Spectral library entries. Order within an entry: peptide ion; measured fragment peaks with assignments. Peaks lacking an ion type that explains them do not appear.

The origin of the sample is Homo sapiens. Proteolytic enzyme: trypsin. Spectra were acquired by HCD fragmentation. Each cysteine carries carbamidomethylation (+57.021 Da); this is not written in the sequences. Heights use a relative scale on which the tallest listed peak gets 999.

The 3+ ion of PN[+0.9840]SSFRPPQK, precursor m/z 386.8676
112.087	22	imm. R-NH3
120.081	160	imm. F
129.102	618	y1-H2O
130.086	461	y1-NH3
147.076	29	SS-CO internal
147.113	434	y1
157.060	73	SS-H2O internal
175.071	241	SS internal
185.056	38	N[+0.9840]S-H2O internal
203.066	129	N[+0.9840]S internal
213.087	260	b2
258.146	42	y2-NH3
323.171	48	PPQ internal
336.658	50	b6-H2O 2+
345.662	253	b6 2+
369.141	38	b4-H2O
372.223	61	y3
381.192	67	precursor-NH3 3+
385.186	55	b7-H2O 2+
394.189	313	b7 2+
430.242	149	y7 2+
442.718	54	b8 2+
452.245	37	y4-NH3
465.248	51	y8-NH3 2+
469.275	343	y4
473.759	421	y8 2+
478.242	168	SSFR internal
506.745	42	b9 2+
522.264	52	y9-H2O 2+
522.760	260	y9-NH3 2+
531.271	999	y9 2+
625.377	190	y5
690.320	181	b6
859.476	225	y7
Assignment confidence: high

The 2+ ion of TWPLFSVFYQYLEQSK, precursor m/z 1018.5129
101.071	63	imm. Q
120.081	165	imm. F
129.102	74	y1-H2O
130.087	40	y1-NH3
136.076	76	imm. Y
147.113	90	y1
159.092	108	imm. W
183.149	976	PL-CO internal
211.144	999	PL internal
216.098	27	QS internal
216.134	34	y2-H2O
233.165	22	LF-CO internal
234.145	163	y2
235.108	43	FS internal
243.134	22	LE internal
258.109	31	EQ internal
260.140	767	a2
261.160	29	LF internal
270.124	34	b2-H2O
277.155	34	YL internal
288.134	663	b2
292.129	93	YQ internal
311.139	29	FY internal
316.166	77	FSV-H2O internal
334.176	48	FSV internal
344.193	105	y3-H2O
345.177	108	y3-NH3
358.212	357	PLF internal
362.203	136	y3
367.177	26	b3-H2O
371.193	23	LEQ internal
385.187	115	b3
397.223	34	WPL internal
405.213	23	QYL internal
439.197	84	FYQ internal
445.245	209	PLFS internal
455.193	38	YQY internal
473.236	119	y4-H2O
491.246	278	y4
498.272	33	b4
534.256	51	QYLE internal
544.313	105	PLFSV internal
602.261	52	FYQY internal
604.331	250	y5
627.327	32	b5-H2O
691.381	74	PLFSVF internal
767.394	319	y6
874.948	31	y14 2+
875.452	45	y14 2+ M+1
877.443	52	y7-H2O
878.425	104	y7-NH3
895.453	185	y7
1040.505	24	y8-H2O
1058.516	360	y8
1188.563	33	y9-NH3
1205.585	539	y9
1304.653	155	y10
1391.686	288	y11
1521.736	25	y12-NH3
1538.754	237	y12
1651.833	42	y13
1748.892	105	y14
1749.895	129	y14 M+1
Assignment confidence: high